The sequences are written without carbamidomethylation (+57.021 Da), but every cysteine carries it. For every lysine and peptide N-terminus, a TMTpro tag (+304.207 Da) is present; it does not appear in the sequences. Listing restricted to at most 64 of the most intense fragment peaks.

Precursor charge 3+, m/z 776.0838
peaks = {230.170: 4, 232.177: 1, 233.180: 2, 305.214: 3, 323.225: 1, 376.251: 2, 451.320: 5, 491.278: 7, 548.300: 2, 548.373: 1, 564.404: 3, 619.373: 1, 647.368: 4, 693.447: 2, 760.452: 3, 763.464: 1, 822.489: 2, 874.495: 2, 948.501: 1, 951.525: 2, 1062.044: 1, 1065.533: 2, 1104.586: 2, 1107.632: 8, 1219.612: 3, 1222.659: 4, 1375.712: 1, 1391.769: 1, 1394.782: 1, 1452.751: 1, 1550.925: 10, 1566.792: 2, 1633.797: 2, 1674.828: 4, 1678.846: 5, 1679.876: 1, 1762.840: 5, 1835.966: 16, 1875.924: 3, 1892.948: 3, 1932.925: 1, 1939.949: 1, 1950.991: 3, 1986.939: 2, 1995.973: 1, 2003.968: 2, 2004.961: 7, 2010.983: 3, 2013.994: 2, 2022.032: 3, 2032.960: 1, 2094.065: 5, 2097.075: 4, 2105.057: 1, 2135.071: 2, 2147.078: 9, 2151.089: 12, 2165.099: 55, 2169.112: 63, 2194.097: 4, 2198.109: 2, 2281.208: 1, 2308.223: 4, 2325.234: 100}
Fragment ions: y1 (451.320), y2 (564.404), y3 (693.447), y4 (822.489), y5 (951.525), y6 (1107.632), y7 (1222.659), y9 (1452.751), y10 (1566.792), y11 (1679.876), y13 (1835.966), y14 (1950.991), b1 (376.251), b2 (491.278), b3 (548.300), b4 (647.368), b5 (760.452), b6 (874.495), b8 (1104.586), b9 (1219.612), b10 (1375.712), b12 (1633.797), b13 (1762.840), b14 (1875.924), a4 (619.373), whole tag (305.214)
Top hit: AN[Deamidated]GVLNTEDREEEIK
Est. probability: 99%
PTMs: deamidation on N2 | Elemental formula: C86[13C]14H166N22[15N]4O36 | Monoisotopic mass: 2325.2309 Da | Explained intensity: 22% | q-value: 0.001 | Measured neutral mass: 2325.230 Da | Order not fixed by the main ion series: T7-E8

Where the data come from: Species sampled: Rattus norvegicus. Sample conditions: material: hippocampus; time: aged (70 weeks old at start); tmt mix: ethanol gavage and water gavage rats; fraction: 10. The digesting enzyme was trypsin. MS used: Q Exactive HF.